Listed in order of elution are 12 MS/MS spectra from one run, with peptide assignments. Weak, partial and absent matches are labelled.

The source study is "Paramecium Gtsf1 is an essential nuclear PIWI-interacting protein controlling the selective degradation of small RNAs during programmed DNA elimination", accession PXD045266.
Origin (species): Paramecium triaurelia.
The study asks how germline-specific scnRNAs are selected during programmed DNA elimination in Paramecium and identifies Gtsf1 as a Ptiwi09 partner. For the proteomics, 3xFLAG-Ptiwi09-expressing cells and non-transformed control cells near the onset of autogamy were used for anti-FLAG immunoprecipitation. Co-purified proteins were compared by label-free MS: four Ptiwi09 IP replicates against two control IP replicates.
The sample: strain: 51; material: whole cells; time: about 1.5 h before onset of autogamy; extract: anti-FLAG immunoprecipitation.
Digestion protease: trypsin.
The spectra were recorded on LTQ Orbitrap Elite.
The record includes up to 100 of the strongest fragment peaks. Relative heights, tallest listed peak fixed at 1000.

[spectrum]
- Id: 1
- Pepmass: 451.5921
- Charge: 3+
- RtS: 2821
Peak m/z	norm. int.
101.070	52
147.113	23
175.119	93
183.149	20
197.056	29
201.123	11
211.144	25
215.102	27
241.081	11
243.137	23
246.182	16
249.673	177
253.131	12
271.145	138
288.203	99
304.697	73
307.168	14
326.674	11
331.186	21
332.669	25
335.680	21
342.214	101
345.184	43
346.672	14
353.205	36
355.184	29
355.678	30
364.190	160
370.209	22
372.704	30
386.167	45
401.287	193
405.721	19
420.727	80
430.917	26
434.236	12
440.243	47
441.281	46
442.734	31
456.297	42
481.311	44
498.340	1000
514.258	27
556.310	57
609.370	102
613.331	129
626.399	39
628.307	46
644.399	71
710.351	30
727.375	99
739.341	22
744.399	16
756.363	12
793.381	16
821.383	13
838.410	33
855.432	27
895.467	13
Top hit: VK[GG]VDGNQPLIR - less likely
Neutral mass: 1351.754 Da
Fragment annotation: y1 175.119 | y2 288.203 | y3 401.287 | y4 498.340 | y4²⁺ 249.673 | y5 626.399 | b2 342.214 | b3 441.281 | b4 556.310 | b5 613.331 | b5²⁺ 307.168 | b6 727.375 | b6²⁺ 364.190 | b7 855.432 | y4-NH3 481.311 | y5-NH3 609.370 | y8-NH3 895.467 | b6-NH3 710.351 | b6-H2O²⁺ 355.184 | b6-NH3²⁺ 355.678 | b7-NH3 838.410 | int PL-CO 183.149 | int PL 211.144 | int VD 215.102 | int VDGN 386.167 | immonium Q 101.070

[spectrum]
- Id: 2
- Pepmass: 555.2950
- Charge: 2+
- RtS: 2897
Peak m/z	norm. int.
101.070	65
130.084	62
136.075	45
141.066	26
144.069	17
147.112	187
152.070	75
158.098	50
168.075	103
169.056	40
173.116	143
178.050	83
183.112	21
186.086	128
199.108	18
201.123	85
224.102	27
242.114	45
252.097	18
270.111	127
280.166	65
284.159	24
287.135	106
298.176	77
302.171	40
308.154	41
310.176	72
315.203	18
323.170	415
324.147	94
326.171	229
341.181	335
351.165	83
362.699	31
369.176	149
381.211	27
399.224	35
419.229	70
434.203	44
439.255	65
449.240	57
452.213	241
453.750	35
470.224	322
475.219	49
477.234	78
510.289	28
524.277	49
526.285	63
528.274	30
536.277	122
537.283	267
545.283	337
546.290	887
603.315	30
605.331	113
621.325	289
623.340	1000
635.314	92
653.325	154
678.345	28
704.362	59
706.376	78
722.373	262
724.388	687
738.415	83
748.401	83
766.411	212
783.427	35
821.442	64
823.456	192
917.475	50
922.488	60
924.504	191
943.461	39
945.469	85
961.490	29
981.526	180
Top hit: unidentified
Neutral mass: 1108.575 Da

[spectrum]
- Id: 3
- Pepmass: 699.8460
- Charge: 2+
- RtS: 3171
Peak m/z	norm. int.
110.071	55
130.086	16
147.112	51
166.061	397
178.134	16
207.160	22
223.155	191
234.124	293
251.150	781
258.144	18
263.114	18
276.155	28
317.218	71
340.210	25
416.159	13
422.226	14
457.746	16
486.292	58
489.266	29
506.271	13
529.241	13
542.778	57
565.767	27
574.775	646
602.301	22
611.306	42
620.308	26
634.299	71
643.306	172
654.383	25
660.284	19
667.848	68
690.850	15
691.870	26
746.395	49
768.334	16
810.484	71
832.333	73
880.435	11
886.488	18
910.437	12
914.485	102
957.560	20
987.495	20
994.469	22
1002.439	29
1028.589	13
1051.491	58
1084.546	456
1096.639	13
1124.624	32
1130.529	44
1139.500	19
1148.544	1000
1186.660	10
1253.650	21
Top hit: IHPGNM[Oxidation]LMGN[Deamidated]GLK - highly likely
Precursor mass error: -1.5 ppm; Share of listed intensity explained: 71%; Cleavages seen: 10 of 12; Neutral mass: 1397.677 Da; Residues the ladder does not order: M6-L7, G9-N10
Fragment annotation: y1 147.112 | y3 317.218 | y5 489.266 | y6 620.308 | y8 880.435 | y9 994.469 | y10 1051.491 | y11 1148.544 | y11²⁺ 574.775 | y12²⁺ 643.306 | b2 251.150 | b8 910.437 | b11 1139.500 | y1-NH3 130.086 | y10-CH4SO 987.495 | y11-CH4SO 1084.546 | y11-CH4SO²⁺ 542.778 | y12-CH4SO²⁺ 611.306 | b6-CH4SO 602.301 | a2 223.155 | precursor-CH4SO²⁺ 667.848 | precursor-H2O²⁺ 690.850 | int PGNM[Oxidation] 416.159 | int PGNM[Oxidation]L 529.241 | int PGNM[Oxidation]LM 660.284 | immonium H 110.071

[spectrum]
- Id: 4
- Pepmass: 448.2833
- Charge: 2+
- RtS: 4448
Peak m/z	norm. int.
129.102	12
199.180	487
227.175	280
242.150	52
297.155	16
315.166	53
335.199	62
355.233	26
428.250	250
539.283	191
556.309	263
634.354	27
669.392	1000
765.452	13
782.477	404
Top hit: ILIQLN[Ammonia-loss]AK - more likely than not
Neutral mass: 894.552 Da
Fragment annotation: y3 315.166 | y4 428.250 | y5 556.309 | y6 669.392 | y6²⁺ 335.199 | y7 782.477 | b2 227.175 | y1-H2O 129.102 | y3-H2O 297.155 | y5-NH3 539.283 | y7-NH3 765.452 | a2 199.180 | int IQ 242.150 | int LIQ 355.233

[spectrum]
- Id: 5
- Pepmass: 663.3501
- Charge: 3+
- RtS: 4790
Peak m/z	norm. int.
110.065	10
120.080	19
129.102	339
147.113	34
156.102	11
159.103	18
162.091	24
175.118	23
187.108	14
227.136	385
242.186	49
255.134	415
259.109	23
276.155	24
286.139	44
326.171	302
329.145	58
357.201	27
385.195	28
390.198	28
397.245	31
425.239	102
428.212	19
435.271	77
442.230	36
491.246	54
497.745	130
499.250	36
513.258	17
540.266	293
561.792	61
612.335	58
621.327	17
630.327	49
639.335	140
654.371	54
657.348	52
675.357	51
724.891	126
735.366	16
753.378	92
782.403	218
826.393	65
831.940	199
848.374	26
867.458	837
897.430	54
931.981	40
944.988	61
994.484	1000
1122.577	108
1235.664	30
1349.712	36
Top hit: [Delta:H(2)C(2)]-VEAVDVNLKPASTFTNEK - highly likely
Precursor mass error: +1.1 ppm; Share of listed intensity explained: 91%; Cleavages seen: 15 of 17; Neutral mass: 1987.028 Da; Residues the ladder does not order: S12-F14
Fragment annotation: y1 147.113 | y2 276.155 | y3 390.198 | y4 491.246 | y7 826.393 | y8 897.430 | y9 994.484 | y9²⁺ 497.745 | y10 1122.577 | y10²⁺ 561.792 | y11 1235.664 | y12 1349.712 | y12²⁺ 675.357 | y13²⁺ 724.891 | y14²⁺ 782.403 | y15²⁺ 831.940 | y16²⁺ 867.458 | y17²⁺ 931.981 | b2 255.134 | b3 326.171 | b4 425.239 | b5 540.266 | b6 639.335 | b7 753.378 | y1-H2O 129.102 | b6-H2O 621.327 | b7-H2O 735.366 | a2 227.136 | a4 397.245 | precursor-H2O³⁺ 657.348 | int LK 242.186 | int AVD 286.139 | int DVN 329.145 | int VDVN 428.212 | int DVNL 442.230 | immonium F 120.080

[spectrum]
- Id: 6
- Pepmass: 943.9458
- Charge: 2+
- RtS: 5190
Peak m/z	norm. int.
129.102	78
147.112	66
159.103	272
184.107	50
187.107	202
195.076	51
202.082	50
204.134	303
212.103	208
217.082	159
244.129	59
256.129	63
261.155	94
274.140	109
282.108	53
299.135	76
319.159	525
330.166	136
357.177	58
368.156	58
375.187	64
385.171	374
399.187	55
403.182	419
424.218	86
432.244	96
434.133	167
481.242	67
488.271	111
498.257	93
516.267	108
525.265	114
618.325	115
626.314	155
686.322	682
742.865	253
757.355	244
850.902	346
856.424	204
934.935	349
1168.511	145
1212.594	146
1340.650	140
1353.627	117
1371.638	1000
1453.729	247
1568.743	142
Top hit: NPAC[Methylthio]IQDQIVMTTYNK at M+2 - highly likely
Share of listed intensity explained: 23%; Cleavages seen: 11 of 15; Neutral mass: 1885.877 Da (M+2 peak); Residues the ladder does not order: N1-P2, A3-C4, D7-I9
Fragment annotation: y1 147.112 | y2 261.155 | y3 424.218 | y4 525.265 | y5 626.314 | y6 757.355 | y7 856.424 | y10 1212.594 | y11 1340.650 | y12 1453.729 | b2 212.103 | y1-H2O 129.102 | y2-NH3 244.129 | b2-NH3 195.076 | a2 184.107 | int IQD 357.177

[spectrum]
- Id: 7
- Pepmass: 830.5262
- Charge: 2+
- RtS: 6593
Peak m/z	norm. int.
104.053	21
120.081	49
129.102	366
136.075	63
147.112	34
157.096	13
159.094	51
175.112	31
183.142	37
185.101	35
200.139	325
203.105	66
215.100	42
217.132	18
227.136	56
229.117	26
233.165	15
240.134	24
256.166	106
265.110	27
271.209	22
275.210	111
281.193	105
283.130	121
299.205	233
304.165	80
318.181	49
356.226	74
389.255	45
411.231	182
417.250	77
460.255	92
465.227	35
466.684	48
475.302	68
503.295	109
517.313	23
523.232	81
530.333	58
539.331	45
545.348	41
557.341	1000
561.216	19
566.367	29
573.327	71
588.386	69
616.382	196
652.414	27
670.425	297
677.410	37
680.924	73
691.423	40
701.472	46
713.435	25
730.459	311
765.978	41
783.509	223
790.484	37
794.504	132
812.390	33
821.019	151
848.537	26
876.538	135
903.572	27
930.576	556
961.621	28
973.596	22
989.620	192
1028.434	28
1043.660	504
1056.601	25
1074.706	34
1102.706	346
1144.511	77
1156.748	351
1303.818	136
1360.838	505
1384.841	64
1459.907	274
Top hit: AKVGFLLFLLPGQKK at M+1 - almost certain
Share of listed intensity explained: 79%; Cleavages seen: 12 of 14; Neutral mass: 1659.038 Da (M+1 peak); Residues the ladder does not order: P11-Q13
Fragment annotation: y1 147.112 | y2 275.210 | y5 557.341 | y6 670.425 | y7 783.509 | y8 930.576 | y9 1043.660 | y10 1156.748 | y11 1303.818 | y11²⁺ 652.414 | y12 1360.838 | y12²⁺ 680.924 | y13 1459.907 | y13²⁺ 730.459 | y14²⁺ 794.504 | b2 200.139 | b3 299.205 | b4 356.226 | b5 503.295 | b6 616.382 | b8 876.538 | b9 989.620 | b10 1102.706 | b13 1384.841 | y1-H2O 129.102 | b3-H2O 281.193 | a3 271.209 | a5 475.302 | a6 588.386 | a8 848.537 | a9 961.621 | a10 1074.706 | precursor-H2O²⁺ 821.019 | int VG 157.096 | int VGF 304.165 | int GFL 318.181 | int VGFL 417.250 | immonium F 120.081

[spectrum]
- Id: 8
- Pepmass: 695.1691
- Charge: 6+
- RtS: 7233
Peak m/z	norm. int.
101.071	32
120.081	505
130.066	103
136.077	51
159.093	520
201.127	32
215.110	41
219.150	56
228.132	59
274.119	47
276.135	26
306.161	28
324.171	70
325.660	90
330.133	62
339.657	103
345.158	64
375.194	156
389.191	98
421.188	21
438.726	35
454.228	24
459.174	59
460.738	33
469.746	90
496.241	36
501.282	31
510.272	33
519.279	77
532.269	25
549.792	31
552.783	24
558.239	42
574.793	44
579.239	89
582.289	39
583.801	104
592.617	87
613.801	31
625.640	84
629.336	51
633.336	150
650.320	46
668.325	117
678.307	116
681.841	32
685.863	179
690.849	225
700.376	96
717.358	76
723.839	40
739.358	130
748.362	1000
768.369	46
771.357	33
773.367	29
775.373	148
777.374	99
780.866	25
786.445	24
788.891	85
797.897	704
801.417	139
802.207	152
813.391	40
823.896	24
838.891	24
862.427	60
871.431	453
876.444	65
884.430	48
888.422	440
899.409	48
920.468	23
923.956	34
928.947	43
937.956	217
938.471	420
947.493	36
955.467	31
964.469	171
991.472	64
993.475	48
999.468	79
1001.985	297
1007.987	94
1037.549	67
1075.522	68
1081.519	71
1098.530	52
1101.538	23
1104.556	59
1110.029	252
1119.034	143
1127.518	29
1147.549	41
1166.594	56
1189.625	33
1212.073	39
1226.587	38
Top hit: unknown
Neutral mass: 4164.971 Da

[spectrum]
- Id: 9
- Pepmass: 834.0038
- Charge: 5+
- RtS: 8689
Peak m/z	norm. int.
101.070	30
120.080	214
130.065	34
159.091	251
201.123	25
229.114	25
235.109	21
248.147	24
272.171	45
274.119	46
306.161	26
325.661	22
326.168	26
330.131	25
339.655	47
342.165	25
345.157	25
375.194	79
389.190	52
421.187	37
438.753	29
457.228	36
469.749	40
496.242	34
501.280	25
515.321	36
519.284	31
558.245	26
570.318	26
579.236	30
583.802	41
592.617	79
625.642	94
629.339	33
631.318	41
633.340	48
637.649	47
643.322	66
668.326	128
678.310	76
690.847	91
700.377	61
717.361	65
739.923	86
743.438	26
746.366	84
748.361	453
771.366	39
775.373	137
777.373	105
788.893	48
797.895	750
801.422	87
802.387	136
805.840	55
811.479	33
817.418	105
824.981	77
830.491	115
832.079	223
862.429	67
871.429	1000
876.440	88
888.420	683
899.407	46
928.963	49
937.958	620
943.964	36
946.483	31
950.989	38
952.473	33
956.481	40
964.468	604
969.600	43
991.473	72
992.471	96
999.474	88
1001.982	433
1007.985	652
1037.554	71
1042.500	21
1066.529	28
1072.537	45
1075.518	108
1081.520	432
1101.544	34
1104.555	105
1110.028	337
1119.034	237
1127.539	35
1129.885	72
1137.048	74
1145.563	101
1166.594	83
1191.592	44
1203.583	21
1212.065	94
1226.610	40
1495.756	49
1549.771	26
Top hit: no peptide assigned
Neutral mass: 4164.983 Da

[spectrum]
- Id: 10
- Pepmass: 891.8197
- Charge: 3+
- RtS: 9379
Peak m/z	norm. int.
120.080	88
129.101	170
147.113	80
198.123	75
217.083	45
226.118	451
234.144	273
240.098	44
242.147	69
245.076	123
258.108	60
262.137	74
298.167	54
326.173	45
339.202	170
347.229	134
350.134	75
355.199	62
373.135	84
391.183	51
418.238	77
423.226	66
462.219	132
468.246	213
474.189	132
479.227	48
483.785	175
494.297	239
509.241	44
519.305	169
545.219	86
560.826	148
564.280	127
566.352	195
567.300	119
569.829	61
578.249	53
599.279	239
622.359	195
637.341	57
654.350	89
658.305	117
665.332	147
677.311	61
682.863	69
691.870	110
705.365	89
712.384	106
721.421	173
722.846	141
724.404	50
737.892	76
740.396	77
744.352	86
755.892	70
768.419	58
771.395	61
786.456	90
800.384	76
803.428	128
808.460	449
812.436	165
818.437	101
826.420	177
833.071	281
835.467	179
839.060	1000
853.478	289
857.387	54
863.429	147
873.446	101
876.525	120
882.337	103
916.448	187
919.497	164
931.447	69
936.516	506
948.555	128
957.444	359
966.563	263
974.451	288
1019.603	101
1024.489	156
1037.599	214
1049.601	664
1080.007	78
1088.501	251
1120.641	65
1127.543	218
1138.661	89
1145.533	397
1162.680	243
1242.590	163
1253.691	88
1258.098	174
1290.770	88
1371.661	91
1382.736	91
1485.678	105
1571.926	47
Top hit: QPVNSLTILATDEQLLQSVQFLSK at M+1 - highly likely; alternatively PQVNSLTILATDEQLLQSVQFLSK at M+1 - less likely
Share of listed intensity explained: 38%; Cleavages seen: 18 of 23; Neutral mass: 2672.437 Da (M+1 peak); Residues the ladder does not order: Q1-P2, V3-T7
Fragment annotation, assuming the first: y1 147.113 | y2 234.144 | y3 347.229 | y4 494.297 | y5 622.359 | y6 721.421 | y7 808.460 | y8 936.516 | y9 1049.601 | y10 1162.680 | y14²⁺ 818.437 | b2 226.118 | b7 740.396 | b8 853.478 | b9 966.563 | b10 1037.599 | b11 1138.661 | b12 1253.691 | b13 1382.736 | y1-H2O 129.101 | y8-NH3 919.497 | b5-NH3 509.241 | b8-H2O 835.467 | b9-H2O 948.555 | b10-H2O 1019.603 | b11-H2O 1120.641 | a2 198.123 | int DEQ 373.135 | immonium F 120.080

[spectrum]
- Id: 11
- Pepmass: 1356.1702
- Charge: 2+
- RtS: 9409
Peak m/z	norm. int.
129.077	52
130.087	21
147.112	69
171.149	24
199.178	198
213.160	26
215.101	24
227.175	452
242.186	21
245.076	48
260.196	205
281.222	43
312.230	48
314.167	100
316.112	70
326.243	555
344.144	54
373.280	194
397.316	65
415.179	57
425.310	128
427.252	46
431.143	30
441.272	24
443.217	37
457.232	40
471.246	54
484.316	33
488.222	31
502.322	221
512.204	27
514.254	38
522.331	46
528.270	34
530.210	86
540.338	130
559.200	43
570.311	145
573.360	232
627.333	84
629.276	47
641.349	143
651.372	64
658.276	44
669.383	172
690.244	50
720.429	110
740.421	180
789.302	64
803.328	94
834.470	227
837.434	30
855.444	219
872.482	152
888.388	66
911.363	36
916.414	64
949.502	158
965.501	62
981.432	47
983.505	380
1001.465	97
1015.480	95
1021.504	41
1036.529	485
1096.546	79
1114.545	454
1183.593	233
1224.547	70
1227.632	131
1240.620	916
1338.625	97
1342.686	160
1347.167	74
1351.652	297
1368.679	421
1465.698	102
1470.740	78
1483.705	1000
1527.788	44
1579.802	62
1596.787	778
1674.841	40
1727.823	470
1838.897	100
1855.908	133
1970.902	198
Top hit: LLVVDEADQMLDQGFSDNFAEILK at M+1 - almost certain
Share of listed intensity explained: 80%; Cleavages seen: 22 of 23; Neutral mass: 2710.326 Da (M+1 peak); Residues the ladder does not order: none
Fragment annotation: y1 147.112 | y2 260.196 | y3 373.280 | y4 502.322 | y5 573.360 | y6 720.429 | y7 834.470 | y8 949.502 | y9 1036.529 | y10 1183.593 | y11 1240.620 | y12 1368.679 | y13 1483.705 | y14 1596.787 | y15 1727.823 | y16 1855.908 | y17 1970.902 | b2 227.175 | b3 326.243 | b4 425.310 | b5 540.338 | b6 669.383 | b7 740.421 | b8 855.444 | b9 983.505 | b10 1114.545 | b11 1227.632 | y1-NH3 130.087 | y2-H2O 242.186 | y4-H2O 484.316 | y12-NH3 1351.652 | y13-H2O 1465.698 | b5-H2O 522.331 | b6-H2O 651.372 | b8-H2O 837.434 | b9-H2O 965.501 | b10-H2O 1096.546 | a2 199.178 | a4 397.316 | precursor-NH3²⁺ 1347.167 | int LV 213.160 | int VD 215.101 | int DE 245.076 | int LVV 312.230 | int DEA 316.112 | int VDE 344.144 | int VDEA 415.179 | int LVVD 427.252 | int DEAD 431.143

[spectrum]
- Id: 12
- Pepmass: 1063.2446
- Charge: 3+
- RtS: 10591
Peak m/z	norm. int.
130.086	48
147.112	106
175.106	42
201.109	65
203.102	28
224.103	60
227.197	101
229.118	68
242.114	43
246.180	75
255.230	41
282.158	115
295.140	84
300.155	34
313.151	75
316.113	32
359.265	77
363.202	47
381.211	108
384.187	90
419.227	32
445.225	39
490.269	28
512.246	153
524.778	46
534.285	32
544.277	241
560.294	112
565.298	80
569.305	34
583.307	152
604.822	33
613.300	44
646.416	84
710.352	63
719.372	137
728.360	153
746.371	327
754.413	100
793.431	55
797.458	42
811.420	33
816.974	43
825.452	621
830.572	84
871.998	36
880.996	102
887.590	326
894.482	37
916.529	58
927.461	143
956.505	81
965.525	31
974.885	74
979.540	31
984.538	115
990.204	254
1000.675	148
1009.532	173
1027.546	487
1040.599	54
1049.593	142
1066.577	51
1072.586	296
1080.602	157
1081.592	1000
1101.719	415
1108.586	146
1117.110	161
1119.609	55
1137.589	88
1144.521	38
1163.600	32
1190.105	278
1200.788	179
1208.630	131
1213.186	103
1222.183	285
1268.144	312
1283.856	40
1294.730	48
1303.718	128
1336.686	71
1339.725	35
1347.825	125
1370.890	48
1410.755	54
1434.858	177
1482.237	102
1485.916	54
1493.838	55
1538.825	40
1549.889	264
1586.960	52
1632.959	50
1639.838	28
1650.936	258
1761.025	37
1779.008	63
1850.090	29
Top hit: no reliable match
Neutral mass: 3186.712 Da